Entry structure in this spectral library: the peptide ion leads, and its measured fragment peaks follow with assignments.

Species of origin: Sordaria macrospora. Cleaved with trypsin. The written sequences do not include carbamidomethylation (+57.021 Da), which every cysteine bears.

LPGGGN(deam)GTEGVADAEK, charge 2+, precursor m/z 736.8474
102.055	2	imm. E
126.055	2	?
126.449	4	?
126.458	2	?
126.474	2	?
129.102	16	y1-H2O
130.087	14	y1-NH3
147.113	27	y1
155.081	14	int PG
183.149	33	a2
187.071	2	int EG
211.144	16	b2
212.102	14	int PGG
220.869	2	?
240.136	2	?
258.111	3	?
258.144	13	y2-H2O
268.166	5	b3
269.124	16	int PGGG
276.155	12	y2
287.135	4	?
295.858	2	?
325.186	4	b4
341.464	2	?
347.192	31	y3
354.214	4	?
366.142	4	?
384.150	55	int PGGGN(deam)
400.218	3	?
400.452	2	?
441.176	3	?
462.223	20	y4
497.235	24	b6
533.257	27	y5
632.324	3	y6
671.292	19	y15-H2O(2+)
680.305	100	y15(2+)
689.344	31	y7
727.848	4	prec-H2O(2+)
728.274	2	?
784.342	3	b9
818.384	11	y8
827.343	6	?
838.371	3	?
841.364	9	b10
898.385	5	?
919.431	15	y9
922.419	4	b11-H2O
940.436	4	b11
958.435	4	y10-H2O
976.458	94	y10
995.410	3	?
1013.403	13	?
1091.490	28	y11
1098.418	3	?
1126.494	11	b13
1148.515	18	y12
1205.538	25	y13
1213.489	12	?
1244.519	6	?
1262.547	99	y14
1262.867	3	?
1263.569	4	?
1359.596	6	y15
P(correct): 0.99

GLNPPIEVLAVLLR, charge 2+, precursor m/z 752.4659
120.081	5	?
123.879	5	?
126.452	6	?
126.469	11	?
126.489	6	?
143.118	9	a2
149.842	5	?
156.997	5	?
171.114	11	b2
175.120	7	y1
183.151	8	?
193.825	5	?
198.592	11	?
210.645	5	?
211.201	5	?
268.132	5	b3-NH3
269.160	4	?
285.158	7	b3
571.394	10	y5
610.393	98	y11(2+)
684.477	15	y6
783.542	17	y7
856.488	8	?
912.583	57	y8
1025.668	16	y9
1122.715	100	y10
1219.767	81	y11
1275.971	12	?
P(correct): 0.99

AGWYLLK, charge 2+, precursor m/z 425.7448
75.441	1	?
78.816	1	?
82.626	1	?
82.633	1	?
84.081	10	imm. K-NH3
86.097	12	imm. L/I
95.470	1	?
101.071	28	a2
118.141	1	?
126.456	1	?
126.473	2	?
126.494	1	?
129.066	45	b2
129.102	19	y1-H2O
130.065	1	?
130.086	18	y1-NH3
132.080	10	?
136.076	6	imm. Y
147.113	40	y1
159.092	100	imm. W
170.060	15	?
182.505	1	?
187.086	16	?
199.180	2	?
216.113	10	int GW-CO
242.185	7	y2-H2O
244.107	28	int GW
249.159	8	int YL-CO
260.197	46	y2
277.155	21	int YL
283.204	1	?
284.626	1	?
290.113	1	?
301.789	4	?
305.129	2	?
315.146	13	b3
322.155	10	int WY-CO
350.150	15	int WY
353.202	38	y5-NH3(2+)
357.189	1	?
361.714	5	y5(2+)
362.147	2	?
373.280	31	y3
389.559	2	?
390.238	1	int YLL
397.667	1	?
407.171	25	int GWY
418.207	2	?
463.233	14	int WYL
520.252	11	int GWYL
536.344	70	y4
625.933	2	?
633.323	2	?
722.426	16	y5
779.442	27	y6
P(correct): 0.99

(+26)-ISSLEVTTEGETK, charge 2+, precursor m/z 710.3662
112.112	25	a1
120.081	5	?
126.470	3	?
126.480	2	?
128.107	3	?
130.086	2	y1-NH3
136.075	3	?
147.113	8	y1
171.149	5	?
173.128	10	int SL-CO
181.134	4	?
183.077	6	?
198.033	7	?
199.144	99	a2
201.087	7	?
201.123	12	int SL
207.114	2	?
209.128	25	b2-H2O
225.123	18	int LE-H2O
227.139	80	b2
243.133	9	int LE
248.160	21	y2
250.155	3	?
257.196	13	?
268.165	7	?
278.149	11	?
296.160	95	b3-H2O
312.155	2	int SLE-H2O
314.171	51	b3
330.166	7	int SLE
359.192	2	y3-H2O
363.240	7	?
377.200	2	y3
381.250	13	?
389.164	2	int TTEG
399.260	14	a4
409.245	35	b4-H2O
416.215	2	y4-H2O
427.256	18	b4
434.225	37	y4
443.214	9	?
528.300	3	a5
536.249	4	?
538.284	3	b5-H2O
545.255	3	y5-H2O
556.299	42	b5
563.266	17	y5
617.273	3	?
635.821	3	?
655.366	5	b6
656.834	4	?
664.316	41	y6
747.349	5	y7-H2O
765.363	99	y7
846.425	5	y8-H2O
864.432	96	y8
946.408	3	?
975.459	19	y9-H2O
993.253	3	?
993.474	92	y9
1106.554	36	y10
1175.561	10	?
1193.588	100	y11
1280.611	10	y12
P(correct): 0.90